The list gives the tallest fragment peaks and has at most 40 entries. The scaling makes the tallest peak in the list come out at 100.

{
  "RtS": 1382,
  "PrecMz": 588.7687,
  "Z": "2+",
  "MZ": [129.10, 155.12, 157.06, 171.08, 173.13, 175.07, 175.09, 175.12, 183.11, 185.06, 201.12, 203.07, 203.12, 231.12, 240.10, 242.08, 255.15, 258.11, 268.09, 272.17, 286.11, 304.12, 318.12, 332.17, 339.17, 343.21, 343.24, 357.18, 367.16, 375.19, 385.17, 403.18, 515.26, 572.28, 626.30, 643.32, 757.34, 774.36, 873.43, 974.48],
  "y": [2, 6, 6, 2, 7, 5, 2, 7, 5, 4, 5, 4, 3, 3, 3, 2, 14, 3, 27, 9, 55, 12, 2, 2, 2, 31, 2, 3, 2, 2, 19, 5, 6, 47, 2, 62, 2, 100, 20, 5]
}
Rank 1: DSTVMAGGDAPR (prob. 0.99)
Formula: C46H77N15O19S
Calculated mass: 1175.5241 Da
Precursor error: -1.1 ppm
Intensity explained: 87%
Bonds covered: 9 of 11
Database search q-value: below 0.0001
Protein's organism: Trichoplusia ni
Neutral mass: 1175.523 Da
Explained peaks:
173.13: internal TV-CO
175.07: a2+
175.12: y1+
183.11: internal TV-H2O
185.06: b2-H2O+
201.12: internal TV
203.07: b2+
203.12: internal VM-CO
231.12: internal VM
255.15: y2-NH3+
272.17: y2+
286.11: b3-H2O+
304.12: b3+
332.17: internal TVM
343.21: y3+
375.19: a4+
385.17: b4-H2O+
403.18: b4+
515.26: y5+
572.28: y6+
626.30: y7-NH3+
643.32: y7+
774.36: y8+
873.43: y9+
974.48: y10+

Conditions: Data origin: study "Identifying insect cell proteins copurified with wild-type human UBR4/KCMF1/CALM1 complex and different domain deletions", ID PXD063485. The sample was obtained from Trichoplusia ni. Sample conditions: strain: High Five cells; material: purified recombinant human UBR4/KCMF1/CALM1 complex with copurified insect proteins; extract: HisTrap affinity and size-exclusion purification. Proteolysis was carried out with trypsin. Acquisition details: instrument Orbitrap Exploris 480, fragmentation HCD.